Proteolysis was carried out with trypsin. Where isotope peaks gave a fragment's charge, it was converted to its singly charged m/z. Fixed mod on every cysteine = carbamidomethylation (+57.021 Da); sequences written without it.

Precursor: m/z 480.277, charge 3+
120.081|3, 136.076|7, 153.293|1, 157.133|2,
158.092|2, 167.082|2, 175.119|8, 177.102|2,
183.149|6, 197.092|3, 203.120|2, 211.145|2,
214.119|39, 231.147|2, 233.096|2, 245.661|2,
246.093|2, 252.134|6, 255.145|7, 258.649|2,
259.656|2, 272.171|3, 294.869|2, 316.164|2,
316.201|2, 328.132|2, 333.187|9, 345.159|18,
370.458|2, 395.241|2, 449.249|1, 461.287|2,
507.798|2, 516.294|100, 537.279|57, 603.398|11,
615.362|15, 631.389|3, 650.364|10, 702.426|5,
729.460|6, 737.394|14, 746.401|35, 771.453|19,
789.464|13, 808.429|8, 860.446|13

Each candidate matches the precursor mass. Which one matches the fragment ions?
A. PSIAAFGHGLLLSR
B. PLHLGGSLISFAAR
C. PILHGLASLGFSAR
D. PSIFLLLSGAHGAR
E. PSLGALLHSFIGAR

It's C: PILHGLASLGFSAR. Number of matched b and y ions: 1 for A, 5 for B, 15 for C, 1 for D and 4 for E.

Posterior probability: 99%
Explained peaks: 175.12: y(1) | 333.19: y(3) | 537.28: y(5) | 650.36: y(6) | 737.39: y(7) | 808.43: y(8) | 211.15: b(2) | 461.29: b(4) | 231.15: b(4)^2+ | 259.66: b(5)^2+ | 631.39: b(6) | 316.20: b(6)^2+ | 702.43: b(7) | 789.46: b(8) | 395.24: b(8)^2+ | 158.09: y(1)-17 | 316.16: y(3)-17 | 771.45: b(8)-18 | 183.15: a(2) | 603.40: a(6) | 120.08: immonium F